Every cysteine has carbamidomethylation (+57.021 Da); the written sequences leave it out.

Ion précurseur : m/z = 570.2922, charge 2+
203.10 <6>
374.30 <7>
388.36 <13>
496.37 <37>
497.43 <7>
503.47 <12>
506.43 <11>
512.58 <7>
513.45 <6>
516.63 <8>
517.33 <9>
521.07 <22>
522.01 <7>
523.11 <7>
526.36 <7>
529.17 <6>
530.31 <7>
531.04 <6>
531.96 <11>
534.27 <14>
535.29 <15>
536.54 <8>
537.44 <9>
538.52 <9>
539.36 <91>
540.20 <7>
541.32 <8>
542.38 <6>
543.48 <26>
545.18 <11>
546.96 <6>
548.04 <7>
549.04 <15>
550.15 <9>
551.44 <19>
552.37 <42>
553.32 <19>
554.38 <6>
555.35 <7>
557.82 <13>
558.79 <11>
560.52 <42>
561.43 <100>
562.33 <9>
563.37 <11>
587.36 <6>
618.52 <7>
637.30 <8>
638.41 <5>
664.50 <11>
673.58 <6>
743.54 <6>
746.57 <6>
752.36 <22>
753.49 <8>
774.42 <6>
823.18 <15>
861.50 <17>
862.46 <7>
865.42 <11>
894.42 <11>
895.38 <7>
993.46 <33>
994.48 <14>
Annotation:
388.36 → y3
503.47 → y4
561.43 → precursor-H2O++
618.52 → y5
637.30 → b5
746.57 → y6
752.36 → b6
753.49 → b6 isotope
861.50 → y7
862.46 → y7 isotope
865.42 → b7
993.46 → b8
994.48 → b8 isotope
Suggested sequence: FMDKDDLKK
ID confidence: secure
PTMs: none
Elemental formula: C50H82N12O16S
Precursor mass error: +0.5 ppm
Matched intensity: 28%
Cleavages seen: 7 of 8
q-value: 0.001
Protein: Fermitin family-like protein 2 (CGI_10011808, K1QAR9)
Position in protein: 140-148

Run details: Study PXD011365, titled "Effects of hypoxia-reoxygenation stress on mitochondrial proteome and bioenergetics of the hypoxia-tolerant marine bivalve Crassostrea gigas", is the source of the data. Organism(s): Magallana gigas. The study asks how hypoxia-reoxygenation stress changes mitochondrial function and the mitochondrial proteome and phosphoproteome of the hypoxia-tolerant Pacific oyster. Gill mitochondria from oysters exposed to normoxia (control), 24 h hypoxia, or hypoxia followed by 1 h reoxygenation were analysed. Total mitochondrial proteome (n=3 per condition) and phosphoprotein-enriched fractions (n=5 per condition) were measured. Sample conditions: material: gill mitochondria; extract: phosphoprotein-enriched mitochondrial proteins. The proteins were cleaved with trypsin. Expect fragment mass errors of up to 0.5 m/z.